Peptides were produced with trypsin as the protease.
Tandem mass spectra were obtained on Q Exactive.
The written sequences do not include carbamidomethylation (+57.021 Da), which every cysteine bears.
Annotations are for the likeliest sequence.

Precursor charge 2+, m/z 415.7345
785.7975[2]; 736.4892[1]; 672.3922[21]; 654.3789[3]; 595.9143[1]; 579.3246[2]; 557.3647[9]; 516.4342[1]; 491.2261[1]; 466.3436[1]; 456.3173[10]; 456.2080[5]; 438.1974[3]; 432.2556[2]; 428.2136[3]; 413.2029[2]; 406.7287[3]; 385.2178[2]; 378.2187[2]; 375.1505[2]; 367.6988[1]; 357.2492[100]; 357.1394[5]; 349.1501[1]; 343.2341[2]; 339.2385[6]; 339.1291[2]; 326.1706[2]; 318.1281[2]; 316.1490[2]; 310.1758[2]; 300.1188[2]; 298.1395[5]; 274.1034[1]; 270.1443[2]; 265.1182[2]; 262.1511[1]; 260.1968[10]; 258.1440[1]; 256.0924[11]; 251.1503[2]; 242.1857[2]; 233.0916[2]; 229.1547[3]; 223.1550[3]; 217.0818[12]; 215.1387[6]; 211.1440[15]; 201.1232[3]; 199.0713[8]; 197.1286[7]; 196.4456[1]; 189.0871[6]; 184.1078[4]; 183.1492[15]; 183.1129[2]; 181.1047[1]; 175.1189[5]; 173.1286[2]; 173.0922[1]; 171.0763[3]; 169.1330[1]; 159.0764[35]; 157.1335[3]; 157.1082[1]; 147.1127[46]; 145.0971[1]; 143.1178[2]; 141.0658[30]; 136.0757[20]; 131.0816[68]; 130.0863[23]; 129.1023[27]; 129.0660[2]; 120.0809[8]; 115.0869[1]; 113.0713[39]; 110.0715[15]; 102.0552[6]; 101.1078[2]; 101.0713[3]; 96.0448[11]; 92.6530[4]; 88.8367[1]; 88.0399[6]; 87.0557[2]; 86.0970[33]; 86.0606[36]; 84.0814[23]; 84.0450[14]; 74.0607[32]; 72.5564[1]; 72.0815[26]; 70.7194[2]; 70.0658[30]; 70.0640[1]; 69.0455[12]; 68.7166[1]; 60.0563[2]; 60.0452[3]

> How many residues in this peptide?
Residue count: 8.

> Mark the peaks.
| m/z | ion |
|---|---|
| 147.11 | y1 +K |
| 260.20 | y2 +L |
| 357.25 | y3 +P |
| 456.32 | y4 +V |
| 557.36 | y5 +T |
| 672.39 | y6 +D |
| 159.08 | b2 +GT |
| 274.10 | b3 +D |
| 375.15 | b4 +T |
| 129.10 | y1-H2O |
| 130.09 | y1-NH3 |
| 242.19 | y2-H2O |
| 339.24 | y3-H2O |
| 654.38 | y6-H2O |
| 378.22 | y7-H2O++ |
| 141.07 | b2-H2O |
| 256.09 | b3-H2O |
| 357.14 | b4-H2O |
| 456.21 | b5-H2O |
| 131.08 | a2 |
| 406.73 | precursor-H2O++ |
| 169.13 | VP-CO internal |
| 173.13 | TV-CO internal |
| 183.11 | TV-H2O internal |
| 183.15 | PL-CO internal |
| 189.09 | TD-CO internal |
| 197.13 | VP internal |
| 199.07 | TD-H2O internal |
| 201.12 | TV internal |
| 211.14 | PL internal |
| 217.08 | TD internal |
| 298.14 | DTV-H2O internal |
| 300.12 | TDT-H2O internal |
| 316.15 | DTV internal |
| 318.13 | TDT internal |
| 413.20 | DTVP internal |
| 70.07 | imm P |
| 72.08 | imm V |
| 74.06 | imm T |
| 84.08 | imm K-NH3 |
| 86.10 | imm L/I |
| 88.04 | imm D |
| 101.11 | imm K |

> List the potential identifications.
GTDTVPLK
Reliability: 0.99
Alternative assignments: none

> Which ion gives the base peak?
Ion: y3. m/z: 357.2492. Corresponds to the last 3 residues (PLK), charge 1+.

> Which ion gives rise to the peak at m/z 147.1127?
The peak at m/z 147.1127 is the ion y1, which here means the last residue (K), charge 1+.

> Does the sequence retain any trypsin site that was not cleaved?
Missed cleavages: none.

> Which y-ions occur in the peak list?
y1, y2, y3, y4, y5 and y6.